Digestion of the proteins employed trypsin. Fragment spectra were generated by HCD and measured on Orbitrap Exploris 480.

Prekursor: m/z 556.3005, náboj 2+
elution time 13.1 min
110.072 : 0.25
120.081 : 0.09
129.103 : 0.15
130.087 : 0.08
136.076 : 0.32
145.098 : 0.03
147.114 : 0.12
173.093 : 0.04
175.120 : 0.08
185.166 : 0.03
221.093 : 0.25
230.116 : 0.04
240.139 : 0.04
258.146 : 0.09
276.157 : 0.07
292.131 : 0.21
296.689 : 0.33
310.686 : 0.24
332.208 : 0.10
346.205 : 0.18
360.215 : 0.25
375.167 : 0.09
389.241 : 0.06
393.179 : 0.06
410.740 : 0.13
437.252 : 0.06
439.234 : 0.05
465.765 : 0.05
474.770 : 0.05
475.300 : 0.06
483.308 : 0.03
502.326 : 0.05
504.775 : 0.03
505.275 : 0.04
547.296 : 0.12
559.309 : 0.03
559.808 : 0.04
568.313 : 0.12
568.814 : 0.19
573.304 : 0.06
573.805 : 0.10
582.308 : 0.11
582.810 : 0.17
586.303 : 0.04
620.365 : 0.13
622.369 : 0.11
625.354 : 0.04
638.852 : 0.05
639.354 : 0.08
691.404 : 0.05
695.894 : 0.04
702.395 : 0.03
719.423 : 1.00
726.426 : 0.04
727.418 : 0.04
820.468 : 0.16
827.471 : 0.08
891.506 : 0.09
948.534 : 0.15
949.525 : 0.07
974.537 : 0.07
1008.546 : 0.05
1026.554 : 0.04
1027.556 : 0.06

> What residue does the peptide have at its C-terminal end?
R (arginine).

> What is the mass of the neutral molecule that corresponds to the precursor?
Multiplying (m/z − 1.00728) by 2 gives a neutral mass of 1110.586 Da.

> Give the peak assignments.
175.120 [y1], 475.300 [y4], 622.369 [y5], 719.423 [y6], 360.215 [y6++], 820.468 [y7], 410.740 [y7++], 891.506 [y8], 948.534 [y9], 474.770 [y9++], 221.093 [b2], 292.131 [b3], 393.179 [b4], 702.395 [y6-NH3], 437.252 [y8-H2O++], 465.765 [y9-H2O++], 375.167 [b4-H2O], 547.296 [precursor-H2O++], 145.098 [internal AT-CO], 173.093 [internal AT], 230.116 [internal GAT], 120.081 [immonium F], 136.076 [immonium Y]

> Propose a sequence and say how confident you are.
YGATPFATKR
Match probability: 99%

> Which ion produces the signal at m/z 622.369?
Ion y5 is the peak at m/z 622.369: the last 5 residues (FATKR), charge 1+.